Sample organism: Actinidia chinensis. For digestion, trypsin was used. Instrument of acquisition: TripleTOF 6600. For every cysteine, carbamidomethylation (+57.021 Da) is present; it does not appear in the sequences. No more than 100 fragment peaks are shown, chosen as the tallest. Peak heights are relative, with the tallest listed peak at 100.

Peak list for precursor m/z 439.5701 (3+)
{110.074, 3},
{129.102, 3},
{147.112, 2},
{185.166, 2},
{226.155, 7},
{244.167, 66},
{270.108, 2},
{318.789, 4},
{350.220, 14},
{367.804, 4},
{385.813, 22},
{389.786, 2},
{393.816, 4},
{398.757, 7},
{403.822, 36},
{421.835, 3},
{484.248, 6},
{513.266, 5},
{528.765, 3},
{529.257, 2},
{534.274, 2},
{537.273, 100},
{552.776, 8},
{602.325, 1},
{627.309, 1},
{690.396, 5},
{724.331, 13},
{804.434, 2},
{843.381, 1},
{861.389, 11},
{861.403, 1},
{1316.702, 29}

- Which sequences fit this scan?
  1. IVHPDKNPGDPK [99%]

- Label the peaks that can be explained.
  147.112	y1 +K
244.167	y2 +P
513.266	y5 +PGD
627.309	y6 +N
484.248	y9++ +PDK
552.776	y10++ +H
350.220	b3 +IVH
690.396	b6 +PDK
804.434	b7 +N
537.273	b10++ +PGD
129.102	y1-H2O
226.155	y2-H2O
528.765	b10-NH3++
185.166	a2
1316.702	precursor
270.108	internal PGD
110.074	immonium H